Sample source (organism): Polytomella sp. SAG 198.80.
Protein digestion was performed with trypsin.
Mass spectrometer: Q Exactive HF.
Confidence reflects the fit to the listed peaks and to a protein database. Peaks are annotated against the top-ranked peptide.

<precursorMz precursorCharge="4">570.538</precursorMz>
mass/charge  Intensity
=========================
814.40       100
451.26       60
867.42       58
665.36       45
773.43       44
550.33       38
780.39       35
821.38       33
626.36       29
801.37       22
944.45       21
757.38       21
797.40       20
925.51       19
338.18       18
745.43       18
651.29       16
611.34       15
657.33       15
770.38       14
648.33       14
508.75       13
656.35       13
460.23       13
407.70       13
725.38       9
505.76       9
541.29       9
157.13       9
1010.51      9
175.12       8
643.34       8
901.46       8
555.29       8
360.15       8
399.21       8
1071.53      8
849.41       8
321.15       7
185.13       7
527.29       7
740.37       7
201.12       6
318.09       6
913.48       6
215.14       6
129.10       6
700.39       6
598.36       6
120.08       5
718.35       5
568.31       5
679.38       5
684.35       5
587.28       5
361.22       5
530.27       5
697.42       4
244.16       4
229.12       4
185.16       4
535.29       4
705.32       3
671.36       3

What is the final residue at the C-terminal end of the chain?
Residue: arginine (R).

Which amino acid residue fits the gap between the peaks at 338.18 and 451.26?
The residue mass of leucine or isoleucine (L/I) is 113.08, which matches the gap of 113.08.

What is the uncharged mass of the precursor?
Neutral mass = 4 × (m/z − 1.00728) = 2278.123 Da.

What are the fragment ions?
175.12 y1 | 338.18 y2 | 451.26 y3 | 550.33 y4 | 665.36 y5 | 780.39 y6 | 867.42 y7 | 657.33 b12^2+ | 321.15 y2-NH3 | 648.33 y5-NH3 | 849.41 y7-H2O | 725.38 b6-H2O | 1010.51 b9-H2O | 505.76 b9-H2O^2+ | 555.29 b10-H2O^2+ | 215.14 a2 | 318.09 internal-SDD

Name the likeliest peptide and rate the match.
{"ELKDKEGLDVEGVSDDVIYR": "99%"}

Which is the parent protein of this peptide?
Phenylalanine--tRNA ligase beta subunit B1 domain-containing protein (PPAR00522_LOCUS6262, A0A7S0UUR9, Polytomella parva), residues 83 to 102.

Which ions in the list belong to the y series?
y1, y2, y3, y4, y5, y6 and y7.

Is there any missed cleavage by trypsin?
2 in total, after K3 and K5.

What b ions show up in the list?
b12.